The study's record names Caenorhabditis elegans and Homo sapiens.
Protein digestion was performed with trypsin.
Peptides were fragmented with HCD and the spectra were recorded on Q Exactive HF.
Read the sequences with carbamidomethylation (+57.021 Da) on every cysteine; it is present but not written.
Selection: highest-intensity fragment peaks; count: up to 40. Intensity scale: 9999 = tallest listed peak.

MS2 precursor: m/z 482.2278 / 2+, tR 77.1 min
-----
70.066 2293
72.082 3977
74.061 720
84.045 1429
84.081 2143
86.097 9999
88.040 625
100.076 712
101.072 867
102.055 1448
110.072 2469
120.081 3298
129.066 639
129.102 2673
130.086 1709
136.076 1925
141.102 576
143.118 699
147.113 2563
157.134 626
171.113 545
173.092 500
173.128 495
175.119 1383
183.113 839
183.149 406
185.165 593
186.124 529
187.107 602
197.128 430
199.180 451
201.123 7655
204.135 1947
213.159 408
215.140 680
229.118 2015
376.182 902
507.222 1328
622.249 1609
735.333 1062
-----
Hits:
* DLIDMGDGK, 99%
Mods: none | Molecular formula: C39H66N10O16S | Theoretical neutral mass: 962.4379 Da | Precursor error: +3.3 ppm | Share of listed intensity explained: 57% | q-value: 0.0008 | Measured neutral mass: 962.441 Da
Fragment matches: 86.097 is immonium L/I, 201.123 is a2, 129.102 is y1-H2O, 147.113 is y1, 84.081 is immonium K-NH3, 229.118 is b2, 204.135 is y2, 130.086 is y1-NH3, 622.249 is y6, 507.222 is y5, 735.333 is y7, 376.182 is y4, 88.040 is a1, 187.107 is y2-NH3, 186.124 is y2-H2O